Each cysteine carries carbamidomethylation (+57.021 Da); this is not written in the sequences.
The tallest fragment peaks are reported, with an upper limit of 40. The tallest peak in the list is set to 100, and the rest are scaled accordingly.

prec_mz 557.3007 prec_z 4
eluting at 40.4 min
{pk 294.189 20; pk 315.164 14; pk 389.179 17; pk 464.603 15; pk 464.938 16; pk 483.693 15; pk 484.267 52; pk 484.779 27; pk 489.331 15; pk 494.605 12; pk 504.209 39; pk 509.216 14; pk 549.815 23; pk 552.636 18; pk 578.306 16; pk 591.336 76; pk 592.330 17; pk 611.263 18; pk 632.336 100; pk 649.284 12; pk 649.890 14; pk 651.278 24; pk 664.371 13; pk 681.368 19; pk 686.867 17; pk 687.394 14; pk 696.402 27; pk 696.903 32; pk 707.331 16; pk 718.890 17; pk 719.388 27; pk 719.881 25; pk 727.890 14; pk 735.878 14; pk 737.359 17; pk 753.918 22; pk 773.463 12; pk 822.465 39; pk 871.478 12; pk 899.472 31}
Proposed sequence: AIFPGSFDPITLGHEDIIKR
Confidence: very likely, 90%
PTMs: none
Formula: C103H160N26O29
Calculated monoisotopic mass: 2225.1845 Da
Mass error: -4.8 ppm
Bond coverage: 8 of 19
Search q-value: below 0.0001
From protein: Phosphopantetheine adenylyltransferase (coaD, A0AAC9GG75)
Neutral mass: 2225.174 Da
Order taken from the database: A1-I2, G5-F7, P9-I10, T11-L12, G13-H14, E15-R20
Peak assignments:
y(6)	773.463
y(8)²⁺	484.267
y(10)²⁺	591.336
y(12)²⁺	696.402
y(12)³⁺	464.603
y(13)²⁺	753.918
y(16)²⁺	899.472
y(17)³⁺	632.336
y(18)³⁺	681.368
y(12)-H2O²⁺	687.394
FPGS internal	389.179
PGSFD internal	504.209
y(12)³⁺ iso1	464.938
y(12)²⁺ iso1	696.903

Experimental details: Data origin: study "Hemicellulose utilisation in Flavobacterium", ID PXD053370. The sample was taken from Flavobacterium sp. F52. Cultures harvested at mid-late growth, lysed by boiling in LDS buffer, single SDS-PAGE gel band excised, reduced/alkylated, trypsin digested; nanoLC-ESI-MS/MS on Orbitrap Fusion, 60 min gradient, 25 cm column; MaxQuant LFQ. Sample conditions: material: whole cells; medium: minimal A medium with glucose. Digestion: trypsin. Data acquired on Orbitrap Fusion.